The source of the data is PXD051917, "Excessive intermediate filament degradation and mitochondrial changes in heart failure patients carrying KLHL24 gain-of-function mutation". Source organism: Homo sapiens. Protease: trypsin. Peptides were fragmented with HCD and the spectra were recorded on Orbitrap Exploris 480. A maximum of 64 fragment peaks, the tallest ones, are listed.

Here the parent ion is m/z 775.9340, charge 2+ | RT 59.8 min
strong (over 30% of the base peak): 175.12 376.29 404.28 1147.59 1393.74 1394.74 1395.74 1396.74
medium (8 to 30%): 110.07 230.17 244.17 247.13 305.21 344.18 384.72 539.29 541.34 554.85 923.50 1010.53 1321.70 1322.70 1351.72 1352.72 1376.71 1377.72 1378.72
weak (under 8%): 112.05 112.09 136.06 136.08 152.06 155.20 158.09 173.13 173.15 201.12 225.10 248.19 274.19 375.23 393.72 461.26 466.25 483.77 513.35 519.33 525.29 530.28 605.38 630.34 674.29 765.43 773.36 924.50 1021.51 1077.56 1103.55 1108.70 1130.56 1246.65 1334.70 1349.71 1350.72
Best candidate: [TMTpro]-VHSGTYQVTVR - 99%
Modifications: a TMTpro tag on the N-terminus
Precursor error: -0.2 ppm
Bonds covered: 7 of 10
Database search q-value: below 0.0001
From protein: Myosin-binding protein C, cardiac-type (MYBPC3, Q14896)
Position in protein: 1038-1048
Organism: Homo sapiens
Precursor neutral mass: 1549.853 Da
Residues the ladder does not order: S3-T5, Y6-Q7
Marked peaks:
175.12	y1+
274.19	y2+
375.23	y3+
765.43	y6+
1010.53	y9+
1147.59	y10+
404.28	b1+
541.34	b2+
393.72	b5++
1077.56	b7+
539.29	b7++
158.09	y1-NH3+
1130.56	y10-NH3+
384.72	b5-H2O++
466.25	b6-H2O++
530.28	b7-H2O++
630.34	b9-H2O++
376.29	a1+
513.35	a2+
110.07	immonium H
112.09	immonium R-NH3
136.08	immonium Y
305.21	tag ion